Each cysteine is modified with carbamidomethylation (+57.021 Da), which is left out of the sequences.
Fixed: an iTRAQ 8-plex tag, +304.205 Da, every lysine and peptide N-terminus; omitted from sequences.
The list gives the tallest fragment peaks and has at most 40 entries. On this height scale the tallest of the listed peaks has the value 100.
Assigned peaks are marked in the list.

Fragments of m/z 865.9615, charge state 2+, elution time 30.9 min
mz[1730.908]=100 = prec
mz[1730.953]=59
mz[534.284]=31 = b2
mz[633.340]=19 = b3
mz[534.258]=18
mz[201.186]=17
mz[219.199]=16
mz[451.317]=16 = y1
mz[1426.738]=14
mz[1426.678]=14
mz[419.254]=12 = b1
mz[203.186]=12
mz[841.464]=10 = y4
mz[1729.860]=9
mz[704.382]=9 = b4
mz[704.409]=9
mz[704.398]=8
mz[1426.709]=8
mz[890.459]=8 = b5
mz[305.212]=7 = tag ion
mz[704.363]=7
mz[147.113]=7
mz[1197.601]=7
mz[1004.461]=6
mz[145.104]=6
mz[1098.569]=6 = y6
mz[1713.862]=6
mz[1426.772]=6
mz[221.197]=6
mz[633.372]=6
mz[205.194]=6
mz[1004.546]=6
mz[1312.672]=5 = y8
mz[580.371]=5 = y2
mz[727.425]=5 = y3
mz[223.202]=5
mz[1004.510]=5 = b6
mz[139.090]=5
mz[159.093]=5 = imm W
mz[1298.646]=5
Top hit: NDVAWNFEK (very high)
Calculated mass: 1729.9249 Da
Precursor mass error: -9.5 ppm
Backbone bonds with an ion: 8 of 8
From protein: Glutathione peroxidase (GPX1, A0ABI7ZUJ8)
Observed mass: 1729.908 Da
Residues the ladder does not order: none

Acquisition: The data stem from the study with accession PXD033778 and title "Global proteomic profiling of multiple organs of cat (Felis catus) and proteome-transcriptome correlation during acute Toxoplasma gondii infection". Sample from Felis catus. Experimental condition: time: 7 days post-infection. The sample was digested using trypsin. Which instrument? TripleTOF 5600.